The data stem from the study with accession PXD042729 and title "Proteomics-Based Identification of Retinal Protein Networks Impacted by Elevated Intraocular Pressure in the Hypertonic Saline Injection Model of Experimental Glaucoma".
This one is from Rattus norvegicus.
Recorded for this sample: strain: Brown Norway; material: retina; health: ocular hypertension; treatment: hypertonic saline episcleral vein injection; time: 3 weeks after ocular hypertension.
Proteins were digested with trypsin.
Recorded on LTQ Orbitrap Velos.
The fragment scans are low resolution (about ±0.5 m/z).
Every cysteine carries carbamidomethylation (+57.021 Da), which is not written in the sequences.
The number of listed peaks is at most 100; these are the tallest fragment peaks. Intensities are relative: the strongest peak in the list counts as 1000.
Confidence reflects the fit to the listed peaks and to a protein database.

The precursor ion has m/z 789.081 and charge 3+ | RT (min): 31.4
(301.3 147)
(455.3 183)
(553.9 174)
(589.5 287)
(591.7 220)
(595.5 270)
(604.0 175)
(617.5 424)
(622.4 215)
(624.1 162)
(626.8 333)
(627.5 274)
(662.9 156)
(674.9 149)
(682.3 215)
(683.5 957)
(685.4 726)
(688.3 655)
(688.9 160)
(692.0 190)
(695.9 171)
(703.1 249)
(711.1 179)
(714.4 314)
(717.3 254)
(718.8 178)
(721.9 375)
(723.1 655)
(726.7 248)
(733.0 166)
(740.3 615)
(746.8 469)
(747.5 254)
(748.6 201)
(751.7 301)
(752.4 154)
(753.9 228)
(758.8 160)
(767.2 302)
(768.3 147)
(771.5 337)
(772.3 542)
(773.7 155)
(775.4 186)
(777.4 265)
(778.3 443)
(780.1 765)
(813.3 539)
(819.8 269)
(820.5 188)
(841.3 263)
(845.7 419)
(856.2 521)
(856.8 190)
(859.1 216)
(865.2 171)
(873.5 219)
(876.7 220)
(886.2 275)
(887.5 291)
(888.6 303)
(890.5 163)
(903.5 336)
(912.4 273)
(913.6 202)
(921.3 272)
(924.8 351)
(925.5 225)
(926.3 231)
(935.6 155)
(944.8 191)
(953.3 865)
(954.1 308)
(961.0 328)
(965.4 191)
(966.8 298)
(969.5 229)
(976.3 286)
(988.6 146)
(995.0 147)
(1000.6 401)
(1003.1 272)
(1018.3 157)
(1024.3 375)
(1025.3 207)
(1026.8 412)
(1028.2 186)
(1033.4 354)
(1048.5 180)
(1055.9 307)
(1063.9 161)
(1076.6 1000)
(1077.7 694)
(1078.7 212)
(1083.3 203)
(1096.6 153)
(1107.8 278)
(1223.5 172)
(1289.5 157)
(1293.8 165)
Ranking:
- ISIFGHSMGGHGALICALKNPGK: 99%
Chemical formula: C104H169N31O28S2
Calculated mass: 2364.2195 Da
Share of listed intensity explained: 23%
Backbone bonds with an ion: 13 of 22
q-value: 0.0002
Organism: Rattus norvegicus
Observed mass: 2364.221 Da
Residues the ladder does not order: S7-M8, G9-A13, A17-K19, P21-K23
Annotation: 301.3 is y3, 887.5 is y8, 1000.6 is y9, 746.8 is y15^2, 856.2 is y17^2, 924.8 is y18^2, 953.3 is y19^2, 1026.8 is y20^2, 1083.3 is y21^2, 751.7 is y22^3, 873.5 is b8, 626.8 is b13^2, 683.5 is b14^2, 819.8 is b16^2, 976.3 is b19^2, 1033.4 is b20^2, 969.5 is b10-18, 912.4 is b9-18 or b18^2